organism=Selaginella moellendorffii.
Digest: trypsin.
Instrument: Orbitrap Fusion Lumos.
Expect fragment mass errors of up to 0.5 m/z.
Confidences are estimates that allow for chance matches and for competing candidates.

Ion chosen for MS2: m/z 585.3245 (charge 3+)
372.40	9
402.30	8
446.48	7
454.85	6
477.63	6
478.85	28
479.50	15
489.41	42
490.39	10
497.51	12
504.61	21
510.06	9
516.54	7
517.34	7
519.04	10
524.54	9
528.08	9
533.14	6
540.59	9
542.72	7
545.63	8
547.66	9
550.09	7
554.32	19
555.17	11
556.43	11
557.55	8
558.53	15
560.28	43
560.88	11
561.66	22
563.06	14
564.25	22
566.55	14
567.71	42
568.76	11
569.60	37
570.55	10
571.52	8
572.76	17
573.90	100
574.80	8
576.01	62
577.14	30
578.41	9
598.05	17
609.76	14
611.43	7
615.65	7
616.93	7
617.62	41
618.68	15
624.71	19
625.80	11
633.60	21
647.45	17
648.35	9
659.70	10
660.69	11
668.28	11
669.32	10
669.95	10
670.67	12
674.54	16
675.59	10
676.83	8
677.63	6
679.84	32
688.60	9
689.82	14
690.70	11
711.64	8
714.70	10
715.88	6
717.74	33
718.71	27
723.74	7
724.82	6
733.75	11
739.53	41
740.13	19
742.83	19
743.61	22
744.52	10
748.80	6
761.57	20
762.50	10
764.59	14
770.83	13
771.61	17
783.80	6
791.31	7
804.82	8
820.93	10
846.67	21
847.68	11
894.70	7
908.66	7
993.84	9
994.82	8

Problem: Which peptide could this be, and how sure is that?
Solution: KIYVLTQFNSASLNR 0.99

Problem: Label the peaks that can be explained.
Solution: 402.30 -> y3 | 454.85 -> y8^2 | 489.41 -> y4 | 490.39 -> y4 M+1 | 497.51 -> b8^2 | 504.61 -> b4 | 519.04 -> y9^2 | 560.28 -> y5 | 569.60 -> y10^2 | 598.05 -> b10^2 | 617.62 -> b5 | 618.68 -> b5 M+1 | 633.60 -> b11^2 | 647.45 -> y6 | 648.35 -> y6 M+1 | 733.75 -> b13^2 | 761.57 -> y7 | 762.50 -> y7 M+1 | 846.67 -> b7 | 847.68 -> b7 M+1 | 908.66 -> y8 | 993.84 -> b8

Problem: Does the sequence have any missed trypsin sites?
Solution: The number of missed sites is 1: after K1.